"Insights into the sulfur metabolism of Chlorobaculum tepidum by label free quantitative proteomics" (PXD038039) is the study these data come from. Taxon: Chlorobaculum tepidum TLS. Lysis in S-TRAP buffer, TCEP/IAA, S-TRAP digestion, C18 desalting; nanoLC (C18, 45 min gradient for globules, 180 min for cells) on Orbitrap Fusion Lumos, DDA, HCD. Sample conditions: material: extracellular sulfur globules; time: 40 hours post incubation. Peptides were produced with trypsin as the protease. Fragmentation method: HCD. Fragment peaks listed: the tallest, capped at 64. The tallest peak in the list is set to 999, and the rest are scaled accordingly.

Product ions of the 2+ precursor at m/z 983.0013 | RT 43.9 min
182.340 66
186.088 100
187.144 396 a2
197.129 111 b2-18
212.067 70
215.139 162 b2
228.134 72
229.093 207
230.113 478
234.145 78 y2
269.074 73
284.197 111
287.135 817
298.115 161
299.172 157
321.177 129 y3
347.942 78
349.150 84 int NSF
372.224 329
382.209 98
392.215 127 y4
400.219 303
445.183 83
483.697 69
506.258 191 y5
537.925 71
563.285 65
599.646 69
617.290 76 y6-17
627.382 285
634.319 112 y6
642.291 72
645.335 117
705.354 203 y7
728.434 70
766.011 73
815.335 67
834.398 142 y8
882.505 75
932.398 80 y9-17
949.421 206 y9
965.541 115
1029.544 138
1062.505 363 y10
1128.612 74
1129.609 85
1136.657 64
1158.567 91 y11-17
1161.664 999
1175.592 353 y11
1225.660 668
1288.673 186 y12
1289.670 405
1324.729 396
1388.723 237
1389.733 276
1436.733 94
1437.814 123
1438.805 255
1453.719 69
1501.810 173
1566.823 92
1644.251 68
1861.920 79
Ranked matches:
1. TLNNSFIILDEAQNASSK - secure
Modifications: none; Formula: C84H137N23O31; Calculated mass: 1963.9851 Da; Precursor error: +1.5 ppm; Matched intensity: 26%; Cleavages seen: 12 of 17; Taxon: Chlorobaculum tepidum; Precursor neutral mass: 1963.988 Da
Likely also present: TQGIIYPVM(+15.99)M(+15.99)ATPELIR [z=2] - b2 (230.113); b3 (287.135); b4 (400.219); y5 (627.382); y6 (728.434)